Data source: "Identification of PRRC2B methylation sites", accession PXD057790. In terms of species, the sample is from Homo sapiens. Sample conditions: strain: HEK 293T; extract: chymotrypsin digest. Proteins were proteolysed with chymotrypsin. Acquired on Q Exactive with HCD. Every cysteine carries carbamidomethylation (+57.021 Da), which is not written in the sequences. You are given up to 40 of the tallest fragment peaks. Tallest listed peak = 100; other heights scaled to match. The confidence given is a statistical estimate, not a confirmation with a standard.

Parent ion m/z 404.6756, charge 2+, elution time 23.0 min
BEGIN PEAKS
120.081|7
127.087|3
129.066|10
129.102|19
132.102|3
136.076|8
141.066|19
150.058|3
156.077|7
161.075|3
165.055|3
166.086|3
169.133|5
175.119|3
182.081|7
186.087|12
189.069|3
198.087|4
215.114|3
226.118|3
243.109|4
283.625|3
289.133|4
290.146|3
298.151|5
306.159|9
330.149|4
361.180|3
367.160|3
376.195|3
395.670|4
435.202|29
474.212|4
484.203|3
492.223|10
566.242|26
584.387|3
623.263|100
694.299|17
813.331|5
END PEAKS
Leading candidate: GGAGMERM (prob. 99%)
Molecular formula: C30H53N11O11S2; Monoisotopic mass: 807.3367 Da; Precursor error: -0.1 ppm; Matched intensity: 65%; Cleavages seen: 6 of 7; Measured neutral mass: 807.337 Da; Peptide ends: one end was not made by the enzyme; Order taken from the database: none
Labelled peaks: y1 (150.06), y2 (306.16), y3 (435.20), y4 (566.24), y4²⁺ (283.63), y5 (623.26), y6 (694.30), b3 (186.09), b4 (243.11), b7²⁺ (330.15), y2-NH3 (289.13), y7-H2O²⁺ (367.16), a4 (215.11), precursor-H2O²⁺ (395.67), internal GA (129.07), internal GM-CO (161.08), internal GM (189.07), internal GMER (474.21)